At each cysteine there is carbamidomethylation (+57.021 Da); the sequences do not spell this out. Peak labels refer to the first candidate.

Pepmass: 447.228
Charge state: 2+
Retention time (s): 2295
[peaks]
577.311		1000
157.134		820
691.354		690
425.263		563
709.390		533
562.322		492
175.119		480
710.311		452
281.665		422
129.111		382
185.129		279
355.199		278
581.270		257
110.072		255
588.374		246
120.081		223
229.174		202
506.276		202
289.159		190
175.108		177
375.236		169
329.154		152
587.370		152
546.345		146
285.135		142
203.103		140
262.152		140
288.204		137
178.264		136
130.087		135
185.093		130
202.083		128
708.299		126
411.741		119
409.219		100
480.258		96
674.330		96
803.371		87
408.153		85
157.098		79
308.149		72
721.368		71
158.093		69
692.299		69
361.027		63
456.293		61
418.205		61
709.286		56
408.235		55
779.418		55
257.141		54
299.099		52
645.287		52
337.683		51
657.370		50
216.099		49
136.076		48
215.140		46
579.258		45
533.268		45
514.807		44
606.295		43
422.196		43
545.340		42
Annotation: y1 175.119; y2 262.152; y3 409.219; y4 480.258; y5 577.311; y5 2+ 289.159; y6 691.354; b2 203.103; y1-NH3 158.093; y6-NH3 674.330; b2-H2O 185.093; a2 175.108; imm(F) 120.081
Likeliest peptide: TTNPAFSR [0.99]
Chemical formula: C38H60N12O13; Explained intensity: 30%; Backbone bonds with an ion: 6 of 7; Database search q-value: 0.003; Source protein: 2-oxoglutarate dehydrogenase E1 component (sucA, Q2K3F2); Observed mass: 892.441 Da; Residues the ladder does not order: none

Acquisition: The sample under study is from Rhizobium etli CFN 42. Proteins were proteolysed with trypsin. Fragmentation was carried out by HCD, with LTQ as the instrument.